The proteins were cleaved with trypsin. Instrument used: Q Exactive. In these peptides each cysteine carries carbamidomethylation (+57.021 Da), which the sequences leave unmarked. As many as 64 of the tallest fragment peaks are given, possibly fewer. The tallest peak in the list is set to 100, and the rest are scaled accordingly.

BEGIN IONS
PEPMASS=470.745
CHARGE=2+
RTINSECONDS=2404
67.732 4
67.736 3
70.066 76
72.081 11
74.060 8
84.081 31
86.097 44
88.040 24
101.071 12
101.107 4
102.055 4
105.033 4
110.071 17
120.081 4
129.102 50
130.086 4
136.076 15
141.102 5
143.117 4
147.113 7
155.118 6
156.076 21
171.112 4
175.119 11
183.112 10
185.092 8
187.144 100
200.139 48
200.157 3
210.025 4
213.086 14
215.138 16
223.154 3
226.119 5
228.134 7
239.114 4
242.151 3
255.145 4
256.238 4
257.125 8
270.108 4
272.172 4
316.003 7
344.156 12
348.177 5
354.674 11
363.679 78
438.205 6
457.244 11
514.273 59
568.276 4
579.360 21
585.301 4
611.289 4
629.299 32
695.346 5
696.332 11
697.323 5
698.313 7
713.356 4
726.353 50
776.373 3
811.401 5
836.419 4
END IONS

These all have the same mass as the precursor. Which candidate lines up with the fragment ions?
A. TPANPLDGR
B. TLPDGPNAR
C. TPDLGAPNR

Candidate B. Matched b and y ions per candidate: 1 for A, 6 for B and 3 for C.

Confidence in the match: 0.99
Fragment matches: {"187.144": "a2", "363.679": "y7²⁺", "70.066": "imm(P)", "514.273": "y5", "726.353": "y7", "86.097": "imm(L/I)", "629.299": "y6", "88.040": "imm(D)", "215.138": "b2", "213.086": "internal PD", "175.119": "y1", "354.674": "y7-H2O²⁺", "185.092": "internal PD-CO", "74.060": "a1", "611.289": "y6-H2O", "270.108": "internal PDG"}